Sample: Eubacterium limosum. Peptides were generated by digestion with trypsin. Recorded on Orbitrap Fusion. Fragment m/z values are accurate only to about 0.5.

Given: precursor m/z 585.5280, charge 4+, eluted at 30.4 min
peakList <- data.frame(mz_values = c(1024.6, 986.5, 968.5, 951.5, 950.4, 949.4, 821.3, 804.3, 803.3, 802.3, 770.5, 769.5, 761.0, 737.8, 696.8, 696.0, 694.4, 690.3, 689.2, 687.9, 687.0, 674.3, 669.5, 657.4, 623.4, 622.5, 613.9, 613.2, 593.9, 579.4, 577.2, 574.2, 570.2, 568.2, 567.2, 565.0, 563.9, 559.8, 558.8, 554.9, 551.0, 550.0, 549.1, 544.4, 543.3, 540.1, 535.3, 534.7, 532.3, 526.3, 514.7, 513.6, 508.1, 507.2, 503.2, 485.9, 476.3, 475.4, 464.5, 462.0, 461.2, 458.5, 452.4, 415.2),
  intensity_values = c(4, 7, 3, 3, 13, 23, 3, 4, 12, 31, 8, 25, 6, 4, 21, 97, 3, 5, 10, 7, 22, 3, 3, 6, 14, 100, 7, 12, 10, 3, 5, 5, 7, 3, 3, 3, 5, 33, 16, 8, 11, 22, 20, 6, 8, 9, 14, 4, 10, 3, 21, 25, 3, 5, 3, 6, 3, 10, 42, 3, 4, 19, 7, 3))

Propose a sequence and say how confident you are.
KDC[Carbamidomethyl]VADLFFGTDYHSHLGTR (prob. 99%)

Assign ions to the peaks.
543.3 -> y9^2, 593.9 -> y10^2, 622.5 -> y11^2, 696.0 -> y12^2, 464.5 -> y12^3, 769.5 -> y13^2, 968.5 -> y17^2, 503.2 -> b4, 574.2 -> b5, 689.2 -> b6, 802.3 -> b7, 949.4 -> b8, 475.4 -> b8^2, 549.1 -> b9^2, 577.2 -> b10^2, 687.0 -> y12-H2O^2, 613.2 -> y16^3 or y11-H2O^2, 690.3 -> b6 M+1, 803.3 -> b7 M+1, 950.4 -> b8 M+1

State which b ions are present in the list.
b4, b5, b6, b7, b8, b9 and b10.